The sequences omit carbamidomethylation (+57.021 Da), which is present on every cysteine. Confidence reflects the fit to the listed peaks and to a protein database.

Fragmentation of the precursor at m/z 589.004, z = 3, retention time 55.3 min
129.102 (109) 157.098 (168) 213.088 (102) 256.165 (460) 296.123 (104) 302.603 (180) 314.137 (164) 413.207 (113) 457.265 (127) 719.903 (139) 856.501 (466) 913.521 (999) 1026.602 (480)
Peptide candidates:
1) VGVAPDTVLGPGVQTAKR | probable
Modifications: none
Molecular formula: C77H133N23O24
Theoretical neutral mass: 1763.9894 Da
Intensity explained: 92%
Backbone bonds with an ion: 6 of 17
Observed mass: 1763.990 Da
Residues whose order the peaks leave open: V1-G2, P5-V8, P11-R18
Peak assignments: {"a2": 129.102, "b2": 157.098, "internal PD": 213.088, "b3": 256.165, "internal PDT-H2O": 296.123, "internal PDT": 314.137, "y9 2+": 457.265, "y14 2+": 719.903, "y8": 856.501, "y9": 913.521, "y10": 1026.602}

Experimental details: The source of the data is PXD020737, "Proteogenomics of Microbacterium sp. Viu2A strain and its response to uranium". The analysed material came from Microbacterium sp. Proteins separated briefly by SDS-PAGE, excised as polyacrylamide bands, trypsin-digested; peptides analysed by nanoLC-MS/MS on a Q Exactive HF with a 180-min gradient. Proteins were digested with trypsin. The mass spectrometer used for acquisition was Q Exactive HF.